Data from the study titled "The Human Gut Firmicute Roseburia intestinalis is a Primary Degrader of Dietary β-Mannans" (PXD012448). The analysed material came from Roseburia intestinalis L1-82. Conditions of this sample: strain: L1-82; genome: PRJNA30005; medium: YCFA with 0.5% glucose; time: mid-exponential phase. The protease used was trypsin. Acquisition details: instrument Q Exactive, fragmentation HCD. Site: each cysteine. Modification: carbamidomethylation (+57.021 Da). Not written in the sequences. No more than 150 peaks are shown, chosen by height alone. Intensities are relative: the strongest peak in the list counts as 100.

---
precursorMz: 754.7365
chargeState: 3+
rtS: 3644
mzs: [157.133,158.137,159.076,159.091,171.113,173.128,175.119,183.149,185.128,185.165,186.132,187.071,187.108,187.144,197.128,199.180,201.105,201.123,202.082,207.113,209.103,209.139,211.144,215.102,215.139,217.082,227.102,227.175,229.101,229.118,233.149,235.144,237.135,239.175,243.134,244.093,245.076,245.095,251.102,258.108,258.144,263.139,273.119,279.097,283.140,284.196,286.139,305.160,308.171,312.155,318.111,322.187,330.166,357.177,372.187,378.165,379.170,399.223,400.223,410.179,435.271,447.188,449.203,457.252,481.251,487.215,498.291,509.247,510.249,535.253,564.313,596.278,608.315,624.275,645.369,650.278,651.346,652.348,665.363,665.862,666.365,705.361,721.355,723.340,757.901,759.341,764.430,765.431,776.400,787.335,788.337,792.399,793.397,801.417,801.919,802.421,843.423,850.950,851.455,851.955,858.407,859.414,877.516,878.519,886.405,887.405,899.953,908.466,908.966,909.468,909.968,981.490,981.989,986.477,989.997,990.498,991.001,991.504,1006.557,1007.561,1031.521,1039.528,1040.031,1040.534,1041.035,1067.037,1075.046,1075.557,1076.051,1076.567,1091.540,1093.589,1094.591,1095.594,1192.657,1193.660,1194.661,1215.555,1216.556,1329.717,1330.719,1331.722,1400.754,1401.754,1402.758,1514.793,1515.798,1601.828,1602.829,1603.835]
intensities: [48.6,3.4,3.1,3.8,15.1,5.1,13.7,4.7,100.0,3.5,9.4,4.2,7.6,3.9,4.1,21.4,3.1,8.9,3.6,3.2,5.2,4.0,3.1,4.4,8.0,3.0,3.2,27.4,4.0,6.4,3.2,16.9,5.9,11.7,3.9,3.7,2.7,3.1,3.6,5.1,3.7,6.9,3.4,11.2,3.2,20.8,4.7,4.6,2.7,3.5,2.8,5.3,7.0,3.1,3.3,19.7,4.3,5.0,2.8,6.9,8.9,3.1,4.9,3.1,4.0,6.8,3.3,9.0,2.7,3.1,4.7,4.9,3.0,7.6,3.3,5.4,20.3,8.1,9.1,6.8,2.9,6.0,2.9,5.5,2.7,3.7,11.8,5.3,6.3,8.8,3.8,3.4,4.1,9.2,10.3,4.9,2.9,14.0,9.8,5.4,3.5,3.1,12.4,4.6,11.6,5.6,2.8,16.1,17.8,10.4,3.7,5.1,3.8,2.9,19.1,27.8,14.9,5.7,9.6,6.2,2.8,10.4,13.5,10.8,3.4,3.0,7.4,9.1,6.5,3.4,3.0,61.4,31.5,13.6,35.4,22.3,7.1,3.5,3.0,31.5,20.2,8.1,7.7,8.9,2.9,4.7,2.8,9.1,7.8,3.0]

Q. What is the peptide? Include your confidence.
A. IAVYDVSNAHVSELISEIFR
ID confidence: 0.99

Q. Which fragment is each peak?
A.
175.12 y1
322.19 y2
435.27 y3
564.31 y4
651.35 y5
764.43 y6
877.52 y7
1006.56 y8
1093.59 y9
1192.66 y10
1329.72 y11
665.36 y11^2
1400.75 y12
1514.79 y13
757.90 y13^2
1601.83 y14
801.42 y14^2
850.95 y15^2
908.47 y16^2
990.00 y17^2
1039.53 y18^2
1075.05 y19^2
185.13 b2
284.20 b3
305.16 y2-NH3
899.95 y16-NH3^2
981.49 y17-NH3^2
157.13 a2
171.11 internal-AV
173.13 internal-IS-CO
187.11 internal-VS
199.18 internal-LI-CO
201.12 internal-IS
202.08 internal-SN
209.10 internal-AH
209.14 internal-HV-CO
215.10 internal-DV
215.14 internal-EL-CO
217.08 internal-SE
227.18 internal-LI
235.14 internal-VY-CO
237.14 internal-HV
243.13 internal-EL
251.10 internal-YD-CO
263.14 internal-VY
273.12 internal-SNA
279.10 internal-YD
308.17 internal-AHV
312.16 internal-SEL-H2O
330.17 internal-SEL
372.19 internal-VSNA
378.17 internal-VYD
410.18 internal-SNAH
449.20 internal-AVYD
158.14 a2 iso1
186.13 b2 iso1
379.17 internal-VYD iso1
652.35 y5 iso1
665.86 y11^2 iso1
666.37 y11^2 iso2
765.43 y6 iso1
801.92 y14^2 iso1
802.42 y14^2 iso2
851.46 y15^2 iso1
851.96 y15^2 iso2
878.52 y7 iso1
908.97 y16^2 iso1
909.47 y16^2 iso2
909.97 y16^2 iso3
981.99 y17-NH3^2 iso1
990.50 y17^2 iso1
991.00 y17^2 iso2
991.50 y17^2 iso3
1007.56 y8 iso1
1040.03 y18^2 iso1
1040.53 y18^2 iso2
1041.04 y18^2 iso3
1075.56 y19^2 iso1
1076.05 y19^2 iso2
1094.59 y9 iso1
1095.59 y9 iso2
1193.66 y10 iso1
1194.66 y10 iso2
1330.72 y11 iso1
1331.72 y11 iso2
1401.75 y12 iso1
1402.76 y12 iso2
1515.80 y13 iso1
1602.83 y14 iso1
1603.84 y14 iso2